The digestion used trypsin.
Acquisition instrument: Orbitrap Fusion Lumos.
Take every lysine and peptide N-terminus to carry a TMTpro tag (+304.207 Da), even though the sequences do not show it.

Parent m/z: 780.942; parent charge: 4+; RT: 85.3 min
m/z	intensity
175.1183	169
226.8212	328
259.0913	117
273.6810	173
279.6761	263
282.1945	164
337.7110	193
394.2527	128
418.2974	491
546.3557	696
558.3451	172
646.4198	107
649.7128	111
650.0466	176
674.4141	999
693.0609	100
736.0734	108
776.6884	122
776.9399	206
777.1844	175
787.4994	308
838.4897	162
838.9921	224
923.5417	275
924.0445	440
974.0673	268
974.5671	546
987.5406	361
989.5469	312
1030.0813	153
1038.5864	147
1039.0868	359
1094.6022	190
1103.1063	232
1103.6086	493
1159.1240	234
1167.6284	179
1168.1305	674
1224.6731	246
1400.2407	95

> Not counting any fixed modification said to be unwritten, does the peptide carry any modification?
Nope.

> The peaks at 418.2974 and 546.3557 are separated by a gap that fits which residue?
The separation is 128.0583, consistent with glutamine (Q) at residue mass 128.0586.

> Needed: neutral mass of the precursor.
Take the m/z, subtract 1.00728, multiply what remains by 4, and you get 3119.739 Da.

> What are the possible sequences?
1. LQQIEEETGLTIEQVKDINRR [very high, 99%]

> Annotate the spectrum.
175.12 → y1
558.35 → y4
279.68 → y4++
838.49 → y11++
923.54 → y13++
974.07 → y14++
649.71 → y14+++
1038.59 → y15++
1103.11 → y16++
1167.63 → y17++
418.30 → b1
546.36 → b2
674.41 → b3
787.50 → b4
1030.08 → y15-NH3++
1094.60 → y16-NH3++
1159.12 → y17-NH3++
646.42 → a3
776.69 → p-NH3++++
259.09 → EE internal
650.05 → y14+++ 13C
776.94 → p-NH3++++ 13C
777.18 → p-NH3++++ 13C2
838.99 → y11++ 13C
924.04 → y13++ 13C
974.57 → y14++ 13C
1039.09 → y15++ 13C
1103.61 → y16++ 13C